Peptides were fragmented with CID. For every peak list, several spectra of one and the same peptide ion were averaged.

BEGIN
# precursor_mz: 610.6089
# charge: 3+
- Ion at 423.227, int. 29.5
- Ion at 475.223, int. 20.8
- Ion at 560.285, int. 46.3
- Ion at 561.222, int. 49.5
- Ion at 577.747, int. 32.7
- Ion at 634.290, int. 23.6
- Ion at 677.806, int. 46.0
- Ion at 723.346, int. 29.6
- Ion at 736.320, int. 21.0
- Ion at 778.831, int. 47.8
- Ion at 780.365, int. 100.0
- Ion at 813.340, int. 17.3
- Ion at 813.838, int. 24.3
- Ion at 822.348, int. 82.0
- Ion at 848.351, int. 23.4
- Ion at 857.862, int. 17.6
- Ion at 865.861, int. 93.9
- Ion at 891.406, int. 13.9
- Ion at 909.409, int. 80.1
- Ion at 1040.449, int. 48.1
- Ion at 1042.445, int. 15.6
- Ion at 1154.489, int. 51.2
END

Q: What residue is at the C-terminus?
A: R = arginine.

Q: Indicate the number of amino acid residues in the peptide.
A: It contains 16 residues.

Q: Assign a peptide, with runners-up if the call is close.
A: VSSSDSLNMEGYHTFR (0.99)

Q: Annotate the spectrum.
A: 423.227 -> y3 | 560.285 -> y4 | 577.747 -> y9++ | 634.290 -> y10++ | 677.806 -> y11++ | 723.346 -> y5 | 778.831 -> y13++ | 780.365 -> y6 | 813.340 -> y14-H2O++ | 813.838 -> y14-NH3++ | 822.348 -> y14++ | 865.861 -> y15++ | 891.406 -> y7-H2O | 909.409 -> y7 | 1040.449 -> y8 | 1154.489 -> y9

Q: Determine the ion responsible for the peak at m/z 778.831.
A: The signal at m/z 778.831 corresponds to y13++, namely the last 13 residues (SDSLNMEGYHTFR), charge 2+.

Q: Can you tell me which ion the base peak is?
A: m/z 780.365 = y6; the last 6 residues (GYHTFR), charge 1+.

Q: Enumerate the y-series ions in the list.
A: y3, y4, y5, y6, y7, y8, y9, y10, y11, y13, y14 and y15.